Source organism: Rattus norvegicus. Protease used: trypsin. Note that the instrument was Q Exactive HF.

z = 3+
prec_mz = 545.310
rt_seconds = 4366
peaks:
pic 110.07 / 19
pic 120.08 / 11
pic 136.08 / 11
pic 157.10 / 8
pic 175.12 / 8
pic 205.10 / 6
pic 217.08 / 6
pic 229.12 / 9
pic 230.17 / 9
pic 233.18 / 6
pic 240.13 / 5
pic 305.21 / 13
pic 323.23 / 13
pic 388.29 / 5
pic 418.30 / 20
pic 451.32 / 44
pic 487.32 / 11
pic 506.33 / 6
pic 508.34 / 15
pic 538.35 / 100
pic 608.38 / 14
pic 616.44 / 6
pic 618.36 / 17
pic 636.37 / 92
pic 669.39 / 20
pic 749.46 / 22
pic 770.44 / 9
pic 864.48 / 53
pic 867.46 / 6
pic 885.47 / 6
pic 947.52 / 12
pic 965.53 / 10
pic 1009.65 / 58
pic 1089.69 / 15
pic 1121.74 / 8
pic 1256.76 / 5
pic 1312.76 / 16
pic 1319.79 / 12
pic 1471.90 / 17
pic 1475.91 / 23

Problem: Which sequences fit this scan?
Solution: [TMTpro]-LSMIN[Deamidated]TMSK[TMTpro]
P(correct): 99%
Close rivals: none in contention

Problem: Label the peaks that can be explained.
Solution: 451.32 y1 +K[TMTpro] | 538.35 y2 +S | 669.39 y3 +M | 770.44 y4 +T | 885.47 y5 +N[Deamidated] | 418.30 b1 +[TMTpro]-L | 636.37 b3 +SM | 749.46 b4 +I | 864.48 b5 +N[Deamidated] | 965.53 b6 +T | 867.46 y5-H2O | 487.32 b2-H2O | 618.36 b3-H2O | 947.52 b6-H2O | 608.38 a3 | 217.08 internal-N[Deamidated]T | 229.12 internal-IN[Deamidated] | 305.21 whole tag